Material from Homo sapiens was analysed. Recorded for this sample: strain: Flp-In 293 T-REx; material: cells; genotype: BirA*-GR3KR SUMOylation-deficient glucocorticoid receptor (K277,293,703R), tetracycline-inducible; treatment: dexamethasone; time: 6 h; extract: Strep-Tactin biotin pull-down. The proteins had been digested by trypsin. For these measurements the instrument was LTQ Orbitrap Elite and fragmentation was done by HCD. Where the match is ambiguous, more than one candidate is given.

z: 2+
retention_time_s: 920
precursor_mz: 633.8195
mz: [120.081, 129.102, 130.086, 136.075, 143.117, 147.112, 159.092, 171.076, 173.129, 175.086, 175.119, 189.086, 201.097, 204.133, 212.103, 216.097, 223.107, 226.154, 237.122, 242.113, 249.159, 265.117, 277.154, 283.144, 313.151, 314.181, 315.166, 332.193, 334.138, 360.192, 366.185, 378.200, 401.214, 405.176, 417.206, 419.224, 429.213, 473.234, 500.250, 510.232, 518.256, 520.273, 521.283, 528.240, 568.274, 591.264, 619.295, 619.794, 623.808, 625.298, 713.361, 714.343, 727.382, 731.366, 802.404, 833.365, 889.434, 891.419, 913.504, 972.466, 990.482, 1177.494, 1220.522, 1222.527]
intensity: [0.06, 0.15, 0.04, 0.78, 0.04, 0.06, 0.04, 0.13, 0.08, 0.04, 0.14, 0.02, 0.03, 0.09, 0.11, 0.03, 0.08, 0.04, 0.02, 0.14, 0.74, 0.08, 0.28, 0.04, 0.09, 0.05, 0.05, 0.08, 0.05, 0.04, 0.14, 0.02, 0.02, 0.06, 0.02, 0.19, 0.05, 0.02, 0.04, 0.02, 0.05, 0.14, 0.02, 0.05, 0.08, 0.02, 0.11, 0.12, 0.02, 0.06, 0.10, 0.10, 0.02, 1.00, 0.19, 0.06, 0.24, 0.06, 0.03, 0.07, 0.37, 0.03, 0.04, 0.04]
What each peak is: 147.11 -> y1 +K, 204.13 -> y2 +G, 332.19 -> y3 +Q, 419.22 -> y4 +S, 520.27 -> y5 +T, 731.37 -> y7 +PN, 366.19 -> y7++, 802.40 -> y8 +A, 889.43 -> y9 +S, 990.48 -> y10 +T, 277.15 -> b2 +LY, 378.20 -> b3 +T, 129.10 -> y1-H2O, 130.09 -> y1-NH3, 314.18 -> y3-H2O, 315.17 -> y3-NH3, 401.21 -> y4-H2O, 713.36 -> y7-H2O, 714.34 -> y7-NH3, 972.47 -> y10-H2O, 568.27 -> y11-H2O++, 360.19 -> b3-H2O, 518.26 -> b5-H2O, 249.16 -> a2, 171.08 -> internal TS-H2O, 189.09 -> internal TS, 212.10 -> internal PN, 216.10 -> internal NT, 237.12 -> internal YT-CO, 265.12 -> internal YT, 313.15 -> internal PNT, 528.24 -> internal PNTSQ, 136.08 -> imm Y
What it could be:
1. LYTSAPNTSQGK (prob. 0.99)
Mods: none
Molecular formula: C54H87N15O20
Error: -0.6 ppm
Explained intensity: 77%
Backbone bonds with an ion: 9 of 11
From protein: Deoxynucleotidyltransferase terminal-interacting protein 2 (DNTTIP2, Q5QJE6)
Taxon: Homo sapiens
Precursor neutral mass: 1265.624 Da
Order not fixed by the main ion series: L1-Y2, P6-N7